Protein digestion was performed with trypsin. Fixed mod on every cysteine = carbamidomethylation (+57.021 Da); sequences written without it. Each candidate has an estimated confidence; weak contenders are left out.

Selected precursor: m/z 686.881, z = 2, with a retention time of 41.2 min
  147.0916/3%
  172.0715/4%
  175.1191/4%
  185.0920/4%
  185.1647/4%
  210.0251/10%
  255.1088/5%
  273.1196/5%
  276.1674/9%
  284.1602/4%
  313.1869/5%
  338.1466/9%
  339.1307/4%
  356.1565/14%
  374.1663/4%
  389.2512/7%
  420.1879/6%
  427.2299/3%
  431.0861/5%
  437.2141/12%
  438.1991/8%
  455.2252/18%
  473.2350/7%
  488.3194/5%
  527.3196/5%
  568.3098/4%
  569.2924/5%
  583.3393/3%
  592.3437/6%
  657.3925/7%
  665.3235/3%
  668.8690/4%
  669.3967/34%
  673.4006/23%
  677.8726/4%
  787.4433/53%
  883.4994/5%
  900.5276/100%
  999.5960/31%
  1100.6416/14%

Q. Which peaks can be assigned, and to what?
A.
- 175.1191: y1+
- 276.1674: y2+
- 389.2512: y3+
- 488.3194: y4+
- 673.4006: y6+
- 787.4433: y7+
- 900.5276: y8+
- 999.5960: y9+
- 1100.6416: y10+
- 172.0715: b2+
- 273.1196: b3+
- 374.1663: b4+
- 473.2350: b5+
- 883.4994: y8-NH3+
- 592.3437: y11-H2O++
- 255.1088: b3-H2O+
- 356.1565: b4-H2O+
- 455.2252: b5-H2O+
- 568.3098: b6-H2O+
- 569.2924: b6-NH3+
- 677.8726: p-H2O++

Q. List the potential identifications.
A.
1) GNTTVINGQVITR 99%

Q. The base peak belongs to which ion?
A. The peak at m/z 900.5276 comes from y8+, that is, the last 8 residues (INGQVITR), charge 1+.

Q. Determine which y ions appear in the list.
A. y1, y2, y3, y4, y6, y7, y8, y9 and y10.

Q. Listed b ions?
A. b2, b3, b4 and b5.